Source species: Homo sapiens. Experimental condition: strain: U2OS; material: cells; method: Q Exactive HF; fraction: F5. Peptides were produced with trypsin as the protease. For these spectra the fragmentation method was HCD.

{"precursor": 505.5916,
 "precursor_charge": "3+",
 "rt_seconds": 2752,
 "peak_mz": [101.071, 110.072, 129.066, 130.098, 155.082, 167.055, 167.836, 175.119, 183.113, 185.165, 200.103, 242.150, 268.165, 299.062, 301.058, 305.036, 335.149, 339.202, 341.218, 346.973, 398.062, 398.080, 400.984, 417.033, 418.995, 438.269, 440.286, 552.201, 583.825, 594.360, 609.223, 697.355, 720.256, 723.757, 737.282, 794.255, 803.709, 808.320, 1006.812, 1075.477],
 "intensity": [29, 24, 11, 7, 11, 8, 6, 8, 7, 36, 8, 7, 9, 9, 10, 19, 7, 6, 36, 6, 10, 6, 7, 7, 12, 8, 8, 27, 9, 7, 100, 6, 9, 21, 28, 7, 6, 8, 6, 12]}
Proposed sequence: VLQVPGLAQGGC(cam)C(cam)R
Estimated confidence: near certain
Modified residues: carbamidomethylation on C12 and carbamidomethylation on C13
Calculated mass: 1513.7494 Da
Bonds covered: 9 of 13
Protein match: Zinc finger protein with KRAB and SCAN domains 4 (ZKSCAN4, Q969J2)
Observed mass: 1513.753 Da
Residues whose order the peaks leave open: V1-Q3, P5-G6, G11-C12
Assigned peaks: imm. Q at 101.071; PG internal at 155.082; y1 at 175.119; a2 at 185.165; AQ internal at 200.103; LQ internal at 242.150; PGL internal at 268.165; y2 at 335.149; PGLA internal at 339.202; b3 at 341.218; LQVP internal at 438.269; b4 at 440.286; y4 at 552.201; b6 at 594.360; y5 at 609.223; y6-NH3 at 720.256; y6 at 737.282; y7 at 808.320; y10 at 1075.477